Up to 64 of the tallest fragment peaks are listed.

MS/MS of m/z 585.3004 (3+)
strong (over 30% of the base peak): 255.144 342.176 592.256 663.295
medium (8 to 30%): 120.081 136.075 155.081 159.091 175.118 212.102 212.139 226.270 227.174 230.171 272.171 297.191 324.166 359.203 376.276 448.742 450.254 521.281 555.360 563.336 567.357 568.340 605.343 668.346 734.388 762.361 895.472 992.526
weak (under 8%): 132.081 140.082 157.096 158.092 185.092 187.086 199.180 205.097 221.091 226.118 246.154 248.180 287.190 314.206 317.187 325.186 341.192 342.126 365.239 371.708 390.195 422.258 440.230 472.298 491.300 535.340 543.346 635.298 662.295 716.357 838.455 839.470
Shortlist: {"[TMT6plex]-C[Carbamidomethyl]SDAVPGGLFGFAAR": 0.99}
Modified residues: a TMT 6/10/11-plex tag on the N-terminus and carbamidomethylation on C1 | Error: -1.5 ppm | Cleavages seen: 11 of 14 | Organism: Homo sapiens | Precursor neutral mass: 1752.879 Da | Residues the ladder does not order: S2-D3, G8-L9, G11-F12
Interpreted peaks:
592.256: b3
663.295: b4
175.118: y1
212.102: internal PGG
992.526: y10
895.472: y9
120.081: imm F
668.346: y6
230.171: cleaved tag
521.281: y5
762.361: b5
158.092: y1-NH3
838.455: y8
635.298: a4
390.195: b1
325.186: internal AVPG
317.187: y3
246.154: y2

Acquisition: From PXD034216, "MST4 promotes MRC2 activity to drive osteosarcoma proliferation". Taxon: Homo sapiens. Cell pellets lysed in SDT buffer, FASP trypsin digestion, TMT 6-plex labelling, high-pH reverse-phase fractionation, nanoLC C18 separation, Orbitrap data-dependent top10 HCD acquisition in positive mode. Sample details: strain: SaOS-2; material: osteosarcoma cells; tmt mix: MST4 overexpression and empty vector control, three replicates each. Protease for the digest: trypsin. Instrument and fragmentation method: Orbitrap Fusion, HCD.